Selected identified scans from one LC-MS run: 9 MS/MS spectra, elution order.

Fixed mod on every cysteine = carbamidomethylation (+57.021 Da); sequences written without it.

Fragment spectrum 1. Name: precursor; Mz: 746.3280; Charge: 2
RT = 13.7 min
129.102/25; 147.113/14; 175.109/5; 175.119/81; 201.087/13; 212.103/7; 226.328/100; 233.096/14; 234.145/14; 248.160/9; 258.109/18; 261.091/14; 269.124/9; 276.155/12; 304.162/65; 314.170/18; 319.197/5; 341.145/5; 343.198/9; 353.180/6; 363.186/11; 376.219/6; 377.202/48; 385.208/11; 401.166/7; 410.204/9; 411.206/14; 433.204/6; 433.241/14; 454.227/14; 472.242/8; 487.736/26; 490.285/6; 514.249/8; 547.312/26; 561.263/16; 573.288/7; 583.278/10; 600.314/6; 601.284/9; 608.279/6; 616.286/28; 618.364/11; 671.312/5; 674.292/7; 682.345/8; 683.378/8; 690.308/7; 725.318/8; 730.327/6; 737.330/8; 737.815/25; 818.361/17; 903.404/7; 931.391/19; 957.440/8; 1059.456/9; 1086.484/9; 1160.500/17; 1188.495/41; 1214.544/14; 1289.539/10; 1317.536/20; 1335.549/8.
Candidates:
  MEQERQEQEER | secure, 99%
Modified residues: none | Elemental formula: C57H94N20O25S | Error: -0.4 ppm
Fragment matches:
* 175.119 = y1
* 304.162 = y2
* 1188.495 = b9
* 616.286 = y9^2
* 487.736 = y7^2
* 737.815 = p-NH3^2
* 1317.536 = b10
* 931.391 = b7
* 258.109 = int EQ
* 1160.500 = a9
* 818.361 = y6
* 561.263 = y4
* 1214.544 = y9-NH3
* 233.096 = a2
* 261.091 = b2
* 1289.539 = a10
* 1086.484 = y8-NH3
* 1059.456 = b8
* 957.440 = y7-NH3
* 737.330 = p-H2O^2
* 674.292 = b5
* 903.404 = a7
* 690.308 = y5
* 433.204 = y3

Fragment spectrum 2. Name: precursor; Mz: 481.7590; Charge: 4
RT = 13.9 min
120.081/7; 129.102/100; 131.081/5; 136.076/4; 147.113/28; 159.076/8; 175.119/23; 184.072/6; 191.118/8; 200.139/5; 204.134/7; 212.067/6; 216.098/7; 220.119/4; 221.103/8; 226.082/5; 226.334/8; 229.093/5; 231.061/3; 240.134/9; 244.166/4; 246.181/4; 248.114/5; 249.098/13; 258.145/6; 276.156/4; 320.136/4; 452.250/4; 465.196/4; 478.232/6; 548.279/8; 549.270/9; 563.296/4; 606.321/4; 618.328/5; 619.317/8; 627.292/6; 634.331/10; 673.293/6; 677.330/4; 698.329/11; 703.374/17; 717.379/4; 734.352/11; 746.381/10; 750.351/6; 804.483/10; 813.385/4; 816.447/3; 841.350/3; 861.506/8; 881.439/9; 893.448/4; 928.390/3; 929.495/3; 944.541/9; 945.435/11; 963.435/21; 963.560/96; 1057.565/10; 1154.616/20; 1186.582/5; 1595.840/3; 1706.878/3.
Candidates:
  AKEPSEKPPEKPSKSER | probable, 90%
Modified residues: none | Elemental formula: C82H138N24O29 | Error: +0.4 ppm
Fragment matches:
* 175.119 = y1
* 1154.616 = y10
* 703.374 = y6
* 1057.565 = y9
* 200.139 = b2
* 618.328 = y16^3
* 606.321 = y5
* 1595.840 = y14
* 1706.878 = y15-H2O
Probable second peptide in the scan: NNGGAAAMEK (2+), giving y1 147.113, b2 229.093, y2 276.156, y4 478.232, y5 549.270, y7 677.330, y8 734.352

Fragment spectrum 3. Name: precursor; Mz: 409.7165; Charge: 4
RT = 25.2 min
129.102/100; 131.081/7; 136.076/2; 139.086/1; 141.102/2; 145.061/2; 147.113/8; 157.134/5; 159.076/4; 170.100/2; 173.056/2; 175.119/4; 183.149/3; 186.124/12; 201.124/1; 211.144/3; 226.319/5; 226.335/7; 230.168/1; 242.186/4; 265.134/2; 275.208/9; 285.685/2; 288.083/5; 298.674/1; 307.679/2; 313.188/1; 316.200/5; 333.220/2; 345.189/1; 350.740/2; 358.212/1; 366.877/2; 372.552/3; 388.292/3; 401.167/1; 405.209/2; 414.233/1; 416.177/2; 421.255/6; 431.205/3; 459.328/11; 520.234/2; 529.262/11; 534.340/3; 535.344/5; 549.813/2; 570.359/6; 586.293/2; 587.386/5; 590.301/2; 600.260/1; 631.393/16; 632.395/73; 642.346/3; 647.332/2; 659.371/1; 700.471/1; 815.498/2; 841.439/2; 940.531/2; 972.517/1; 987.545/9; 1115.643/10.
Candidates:
  SAALPSHSSVISQHSK | probable, 90%
Modified residues: none | Elemental formula: C69H114N22O24 | Error: -0.5 ppm
Fragment matches:
* 129.102 = y1-H2O
* 147.113 = y1
* 131.081 = a2
* 159.076 = b2
* 586.293 = y5
* 647.332 = y12^2
* 972.517 = y9
Probable second peptide in the scan: LKGDDLQAIKK (3+), giving b2 242.186, y2 275.208, y3 388.292, b4 414.233, y4 459.328, b5 529.262, y5 587.386, b6 642.346, y6 700.471, y7 815.498, b8 841.439, y9 987.545, y10 1115.643

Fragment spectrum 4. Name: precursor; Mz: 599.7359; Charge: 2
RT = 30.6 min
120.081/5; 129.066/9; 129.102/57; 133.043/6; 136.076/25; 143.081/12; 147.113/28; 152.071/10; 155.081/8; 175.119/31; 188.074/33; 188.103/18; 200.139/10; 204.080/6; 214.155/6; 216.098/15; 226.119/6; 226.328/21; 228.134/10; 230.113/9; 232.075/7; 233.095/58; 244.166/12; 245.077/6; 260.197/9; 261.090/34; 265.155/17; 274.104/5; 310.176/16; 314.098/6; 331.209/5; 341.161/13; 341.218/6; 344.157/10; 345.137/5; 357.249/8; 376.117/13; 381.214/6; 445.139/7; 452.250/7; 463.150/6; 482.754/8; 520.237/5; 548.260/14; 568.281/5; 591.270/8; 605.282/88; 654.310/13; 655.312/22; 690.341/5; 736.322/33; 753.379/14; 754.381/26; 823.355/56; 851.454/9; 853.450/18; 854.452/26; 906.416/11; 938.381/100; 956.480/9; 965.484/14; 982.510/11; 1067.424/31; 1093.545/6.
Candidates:
  MEDSMGGCGVR | secure, 99%
Modified residues: only the fixed ones | Elemental formula: C44H75N15O18S3 | Error: -0.3 ppm
Fragment matches:
* 938.381 = y9
* 605.282 = y6
* 233.095 = a2
* 823.355 = y8
* 261.090 = b2
* 736.322 = y7
* 175.119 = y1
* 1067.424 = y10
* 548.260 = y5
* 376.117 = b3
* 445.139 = b4-H2O
* 133.043 = imm C(cam)
* 463.150 = b4
* 245.077 = int ED
* 331.209 = y3
Probable second peptide in the scan: NTQVVSDAAYK (2+), giving y1 147.113, b2 216.098, y2 310.176, b3 344.157, y3 381.214, y4 452.250, y6 654.310, y7 753.379

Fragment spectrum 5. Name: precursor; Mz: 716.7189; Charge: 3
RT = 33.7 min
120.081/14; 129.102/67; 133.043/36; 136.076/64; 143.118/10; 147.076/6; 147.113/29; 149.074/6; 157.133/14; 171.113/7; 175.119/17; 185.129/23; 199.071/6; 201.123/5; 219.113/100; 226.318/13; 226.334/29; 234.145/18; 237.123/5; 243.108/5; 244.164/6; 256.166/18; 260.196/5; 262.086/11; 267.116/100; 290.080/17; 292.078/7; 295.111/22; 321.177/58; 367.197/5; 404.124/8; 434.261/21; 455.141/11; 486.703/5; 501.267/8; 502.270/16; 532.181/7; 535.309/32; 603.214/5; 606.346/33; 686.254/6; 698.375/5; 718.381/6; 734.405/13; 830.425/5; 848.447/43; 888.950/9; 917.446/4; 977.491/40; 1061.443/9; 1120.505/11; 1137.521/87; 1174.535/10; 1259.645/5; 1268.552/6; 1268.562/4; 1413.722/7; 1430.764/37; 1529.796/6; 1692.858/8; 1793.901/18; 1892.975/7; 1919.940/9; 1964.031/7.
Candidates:
  LAAVTYNGVDNNKNKGQLTK | probable, 90%
Modified residues: none | Elemental formula: C92H154N28O31 | Error: +0.6 ppm
Fragment matches:
* 129.102 = y1-H2O
* 136.076 = imm Y
* 147.113 = y1
* 185.129 = b2
* 1793.901 = y16
* 256.166 = b3
* 157.133 = a2
* 888.950 = y16-NH3^2
* 1692.858 = y15
* 1964.031 = y18
* 1892.975 = y17
* 1529.796 = y14
* 830.425 = b16^2

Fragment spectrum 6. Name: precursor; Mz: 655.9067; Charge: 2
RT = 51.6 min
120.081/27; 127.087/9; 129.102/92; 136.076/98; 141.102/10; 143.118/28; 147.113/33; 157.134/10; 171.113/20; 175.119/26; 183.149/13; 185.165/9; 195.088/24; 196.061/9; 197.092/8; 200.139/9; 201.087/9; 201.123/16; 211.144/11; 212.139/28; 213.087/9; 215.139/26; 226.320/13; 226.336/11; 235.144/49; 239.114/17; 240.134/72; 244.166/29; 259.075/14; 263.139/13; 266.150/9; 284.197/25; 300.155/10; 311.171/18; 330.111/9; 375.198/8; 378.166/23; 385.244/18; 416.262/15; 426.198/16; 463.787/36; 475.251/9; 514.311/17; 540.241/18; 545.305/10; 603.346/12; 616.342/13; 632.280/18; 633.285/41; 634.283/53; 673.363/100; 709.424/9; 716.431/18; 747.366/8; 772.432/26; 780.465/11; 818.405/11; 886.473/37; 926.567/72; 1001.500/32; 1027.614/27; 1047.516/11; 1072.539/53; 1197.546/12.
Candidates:
  GLITPIIKDAAAK | secure, 99%
Modified residues: none | Elemental formula: C60H107N15O17 | Error: +1.5 ppm
Fragment matches:
* 129.102 = y1-H2O
* 926.567 = y9
* 463.787 = y9^2
* 147.113 = y1
* 143.118 = a2
* 1027.614 = y10
* 284.197 = b3
* 171.113 = b2
* 716.431 = y7
* 385.244 = b4
* 514.311 = y10^2
* 201.123 = y2-NH3
* 603.346 = y6
* 200.139 = y2-H2O
* 475.251 = y5

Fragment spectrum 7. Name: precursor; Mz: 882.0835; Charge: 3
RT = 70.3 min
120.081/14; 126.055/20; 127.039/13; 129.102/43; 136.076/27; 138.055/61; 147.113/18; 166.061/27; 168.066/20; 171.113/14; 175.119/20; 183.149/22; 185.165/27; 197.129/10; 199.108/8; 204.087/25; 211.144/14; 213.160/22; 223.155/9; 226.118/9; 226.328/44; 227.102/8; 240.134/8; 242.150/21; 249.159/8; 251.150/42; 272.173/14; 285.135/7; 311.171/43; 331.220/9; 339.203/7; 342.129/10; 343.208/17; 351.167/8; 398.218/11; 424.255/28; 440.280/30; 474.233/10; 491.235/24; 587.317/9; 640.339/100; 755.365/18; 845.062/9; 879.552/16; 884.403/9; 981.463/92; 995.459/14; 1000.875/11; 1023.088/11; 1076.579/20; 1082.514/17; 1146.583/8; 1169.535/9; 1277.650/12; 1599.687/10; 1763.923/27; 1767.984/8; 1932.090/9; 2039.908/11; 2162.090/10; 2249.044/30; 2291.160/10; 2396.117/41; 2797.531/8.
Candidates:
  GAIYSIPITEDGGGGSSTPEDPAEAPR | probable, 90%
Modified residues: none | Elemental formula: C112H174N30O44 | Error: -0.5 ppm
Fragment matches:
* 640.339 = y6
* 981.463 = y9
* 136.076 = imm Y
* 491.235 = y9^2
* 242.150 = b3
* 175.119 = y1
* 755.365 = y7
* 1082.514 = y10
* 343.208 = y3
* 272.173 = y2
* 2039.908 = y21
* 474.233 = b5-H2O
* 1599.687 = y17
* 342.129 = int PED
* 884.403 = y8
* 587.317 = b6-H2O
* 1169.535 = y11

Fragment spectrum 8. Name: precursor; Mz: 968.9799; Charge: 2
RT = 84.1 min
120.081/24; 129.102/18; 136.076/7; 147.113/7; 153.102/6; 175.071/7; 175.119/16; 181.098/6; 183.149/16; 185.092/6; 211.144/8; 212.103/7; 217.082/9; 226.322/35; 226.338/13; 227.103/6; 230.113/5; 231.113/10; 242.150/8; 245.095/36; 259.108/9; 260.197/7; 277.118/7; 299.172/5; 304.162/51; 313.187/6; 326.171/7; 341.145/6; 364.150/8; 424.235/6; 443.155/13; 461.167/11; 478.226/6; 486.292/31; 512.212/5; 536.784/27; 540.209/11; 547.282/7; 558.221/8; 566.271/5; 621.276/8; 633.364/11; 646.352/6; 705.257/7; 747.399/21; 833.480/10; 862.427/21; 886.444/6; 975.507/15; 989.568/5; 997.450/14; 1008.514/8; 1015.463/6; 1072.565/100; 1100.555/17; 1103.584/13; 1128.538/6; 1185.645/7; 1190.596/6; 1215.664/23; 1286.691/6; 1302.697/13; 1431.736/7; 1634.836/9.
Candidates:
  AASEFESPEGVSLFPELK | secure, 99%
Modified residues: none | Elemental formula: C88H133N19O30 | Error: -0.7 ppm
Fragment matches:
* 486.292 = y4
* 120.081 = imm F
* 1215.664 = y11
* 129.102 = y1-H2O
* 1302.697 = y12
* 633.364 = y5
* 833.480 = y7
* 1431.736 = y13
* 260.197 = y2
* 147.113 = y1
* 212.103 = b3-H2O
* 341.145 = b4-H2O
* 989.568 = y9
* 230.113 = b3

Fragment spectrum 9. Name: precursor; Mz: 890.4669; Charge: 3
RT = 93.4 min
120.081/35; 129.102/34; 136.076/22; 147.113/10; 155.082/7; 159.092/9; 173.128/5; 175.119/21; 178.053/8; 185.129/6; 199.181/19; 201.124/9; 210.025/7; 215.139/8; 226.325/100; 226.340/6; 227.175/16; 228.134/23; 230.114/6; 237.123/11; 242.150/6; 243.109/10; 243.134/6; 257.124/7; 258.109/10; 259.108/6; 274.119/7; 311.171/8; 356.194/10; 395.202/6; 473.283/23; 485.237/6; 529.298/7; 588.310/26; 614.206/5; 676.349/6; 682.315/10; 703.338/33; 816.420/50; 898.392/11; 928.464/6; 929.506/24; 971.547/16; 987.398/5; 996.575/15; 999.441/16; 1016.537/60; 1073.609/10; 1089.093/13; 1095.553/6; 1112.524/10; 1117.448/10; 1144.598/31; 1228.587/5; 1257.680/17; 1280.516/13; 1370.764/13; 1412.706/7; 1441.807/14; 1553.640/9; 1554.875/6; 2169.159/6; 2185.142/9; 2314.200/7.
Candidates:
  INQEGSDNEKIALLQSLLDDANLR | secure, 99%
Modified residues: none | Elemental formula: C112H189N33O42 | Error: +4.5 ppm
Fragment matches:
* 1016.537 = y9
* 816.420 = y7
* 703.338 = y6
* 1144.598 = y10
* 588.310 = y5
* 929.506 = y8
* 473.283 = y4
* 228.134 = b2
* 175.119 = y1
* 199.181 = int LL-CO
* 1257.680 = y11
* 227.175 = int LL
* 1441.807 = y13
* 1370.764 = y12
* 258.109 = int QE
* 356.194 = b3
* 243.109 = int NQ
* 2185.142 = y20
* 1412.706 = b13
* 2314.200 = y21
* 485.237 = b4
* 242.150 = int LQ
* 1554.875 = y14
* 230.114 = int QE-CO
* 185.129 = int IA
* 987.398 = b9
* 1228.587 = b11
Probable second peptide in the scan: LSEEEILENQDLFLTSEATDYGR (3+), giving b2 201.124, y3 395.202, y6 682.315, y8 898.392, y9 999.441, y10 1112.524

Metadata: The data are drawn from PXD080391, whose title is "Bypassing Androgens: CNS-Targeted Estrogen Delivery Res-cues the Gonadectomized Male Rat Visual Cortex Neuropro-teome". The origin of the sample is Rattus norvegicus. The study asks how androgen deprivation by orchiectomy changes the visual cortex proteome of male Brown Norway rats. It also tests whether brain-targeted estradiol delivery from DHED prodrug eye drops reverses these changes. The discovery comparison is intact (naive) versus orchiectomized rats, n=5 each; a second set compares orchiectomized rats given DHED or vehicle eye drops for 21 days. Recorded for this sample: strain: Brown Norway; material: visual cortex; treatment: orchiectomy. Digestion enzyme: trypsin. The measurements were made on Orbitrap Exploris 480.